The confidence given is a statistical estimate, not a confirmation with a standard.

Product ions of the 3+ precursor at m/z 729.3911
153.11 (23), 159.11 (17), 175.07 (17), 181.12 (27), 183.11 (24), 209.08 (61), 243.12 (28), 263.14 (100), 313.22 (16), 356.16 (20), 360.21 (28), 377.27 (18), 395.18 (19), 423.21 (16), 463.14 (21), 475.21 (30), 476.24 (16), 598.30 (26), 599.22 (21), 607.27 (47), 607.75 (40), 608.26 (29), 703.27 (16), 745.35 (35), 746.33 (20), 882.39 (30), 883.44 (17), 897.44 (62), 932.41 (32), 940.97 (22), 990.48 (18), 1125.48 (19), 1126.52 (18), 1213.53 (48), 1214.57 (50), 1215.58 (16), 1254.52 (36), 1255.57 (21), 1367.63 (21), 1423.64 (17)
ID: FFQNLLPIPAINDLDN(deam)GKR
Confidence: 0.90
Could also be: none in contention
Formula: C100H156N26O29 | Calculated mass: 2185.1532 Da | Share of listed intensity explained: 34% | Protein's organism: Trichodesmium erythraeum | Neutral mass: 2185.151 Da
Labelled peaks:
153.11 23 ?
159.11 17 ?
175.07 17 y1
181.12 27 y3^2
183.11 24 ?
209.08 61 ?
243.12 28 ?
263.14 100 ?
313.22 16 ?
356.16 20 ?
360.21 28 y3
377.27 18 ?
395.18 19 a3
423.21 16 b3
463.14 21 ?
475.21 30 y4
476.24 16 ?
598.30 26 y11-H2O^2
599.22 21 ?
607.27 47 y11^2
607.75 40 ?
608.26 29 ?
703.27 16 y6
745.35 35 b6-H2O
746.33 20 ?
882.39 30 y16^2
883.44 17 ?
897.44 62 ?
932.41 32 y8
940.97 22 ?
990.48 18 ?
1125.48 19 ?
1126.52 18 ?
1213.53 48 y11
1214.57 50 ?
1215.58 16 ?
1254.52 36 ?
1255.57 21 ?
1367.63 21 ?
1423.64 17 y13

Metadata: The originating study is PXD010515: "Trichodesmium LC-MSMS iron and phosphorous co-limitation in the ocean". The sample is from Trichodesmium erythraeum IMS101. Sample details: strain: IMS101. Protein cleavage by trypsin. These spectra were measured on Orbitrap Fusion. MS2 resolution: low (0.5 m/z tolerance).